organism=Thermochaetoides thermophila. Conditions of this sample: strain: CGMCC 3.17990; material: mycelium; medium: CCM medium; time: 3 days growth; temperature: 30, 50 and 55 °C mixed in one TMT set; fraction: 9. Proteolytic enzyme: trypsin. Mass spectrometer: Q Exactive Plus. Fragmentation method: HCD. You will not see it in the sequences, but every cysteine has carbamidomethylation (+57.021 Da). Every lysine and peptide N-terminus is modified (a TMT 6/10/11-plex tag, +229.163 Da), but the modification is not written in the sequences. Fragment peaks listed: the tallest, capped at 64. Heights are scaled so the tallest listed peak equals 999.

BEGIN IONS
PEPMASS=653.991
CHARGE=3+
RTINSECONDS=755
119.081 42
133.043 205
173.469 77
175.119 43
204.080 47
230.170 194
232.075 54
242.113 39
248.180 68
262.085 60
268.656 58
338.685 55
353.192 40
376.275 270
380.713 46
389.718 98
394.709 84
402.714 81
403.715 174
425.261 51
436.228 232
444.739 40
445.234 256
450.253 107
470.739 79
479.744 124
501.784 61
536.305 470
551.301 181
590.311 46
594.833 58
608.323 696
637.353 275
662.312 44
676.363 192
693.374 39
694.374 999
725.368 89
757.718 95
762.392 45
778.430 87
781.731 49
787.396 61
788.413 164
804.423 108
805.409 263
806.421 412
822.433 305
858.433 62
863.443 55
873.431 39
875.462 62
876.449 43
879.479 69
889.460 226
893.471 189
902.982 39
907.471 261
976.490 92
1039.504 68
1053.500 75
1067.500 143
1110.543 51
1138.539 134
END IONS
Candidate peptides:
  GYTGPTTCAQGTCK (confidence 99%)
Intensity explained: 74%; Protein: lytic cellulose monooxygenase (C4-dehydrogenating) (CTHT_0000930, G0RYX6); Position in protein: 285-298; Species: Chaetomium thermophilum; Neutral mass: 1958.951 Da
Fragment matches:
- y4, 694.37
- b4, 608.32
- y2, 536.31
- b6, 806.42
- y5, 822.43
- y3, 637.35
- y1, 376.28
- y5-17, 805.41
- b7, 907.47
- b7-18, 889.46
- imm. C(cam), 133.04
- whole tag, 230.17
- y4-18, 676.36
- y6, 893.47
- b3, 551.30
- b6-18, 788.41
- b8, 1067.50
- b9, 1138.54
- y5-18, 804.42
- b2, 450.25
- a6, 778.43
- y5-18^2+, 402.71
- y7, 1053.50
- a7, 879.48
- a8, 1039.50
- y6-18, 875.46
- int. TC, 262.09
- y2^2+, 268.66
- y4-18^2+, 338.69
- int. CA, 232.08
- a9, 1110.54
- int. CA-28, 204.08
- b4-18, 590.31
- y6-17, 876.45